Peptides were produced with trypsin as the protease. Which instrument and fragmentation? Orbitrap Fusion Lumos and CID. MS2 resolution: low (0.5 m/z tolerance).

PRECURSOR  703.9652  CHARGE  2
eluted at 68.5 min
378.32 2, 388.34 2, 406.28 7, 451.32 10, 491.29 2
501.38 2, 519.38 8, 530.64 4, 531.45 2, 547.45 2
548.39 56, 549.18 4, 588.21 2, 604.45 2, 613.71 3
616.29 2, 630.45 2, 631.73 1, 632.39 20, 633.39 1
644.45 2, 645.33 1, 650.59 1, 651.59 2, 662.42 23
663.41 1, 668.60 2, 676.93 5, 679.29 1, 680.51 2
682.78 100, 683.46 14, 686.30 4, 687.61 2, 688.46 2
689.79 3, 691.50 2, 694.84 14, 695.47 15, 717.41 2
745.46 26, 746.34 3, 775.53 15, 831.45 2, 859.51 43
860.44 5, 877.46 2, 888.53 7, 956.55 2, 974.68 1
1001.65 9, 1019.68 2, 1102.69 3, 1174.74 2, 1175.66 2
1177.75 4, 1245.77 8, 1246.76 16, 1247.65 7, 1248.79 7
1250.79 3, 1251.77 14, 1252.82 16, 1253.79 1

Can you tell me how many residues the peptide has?
Length: 7 residues.

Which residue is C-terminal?
Lysine [K].

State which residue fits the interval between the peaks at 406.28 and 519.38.
The two peaks differ by 113.10; this matches leucine or isoleucine (L/I), residue mass 113.08.

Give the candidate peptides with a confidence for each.
[+304.2071]-TLLLNPK[+304.2071], firm

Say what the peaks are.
{"y1+": 451.32, "y2+": 548.39, "y3+": 662.42, "y4+": 775.53, "y4++": 388.34, "y5+": 888.53, "y6+": 1001.65, "b1+": 406.28, "b2+": 519.38, "b3+": 632.39, "b4+": 745.46, "b5+": 859.51, "a3+": 604.45, "p-H2O++": 694.84, "b3+ isotope": 633.39, "y3+ isotope": 663.41, "b4+ isotope": 746.34, "b5+ isotope": 860.44}

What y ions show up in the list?
y1, y2, y3, y4, y5 and y6.

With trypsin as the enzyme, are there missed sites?
Zero missed sites.

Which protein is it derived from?
G protein-regulated inducer of neurite outgrowth 3 (GPRIN3, Q6ZVF9), residues 561 to 567.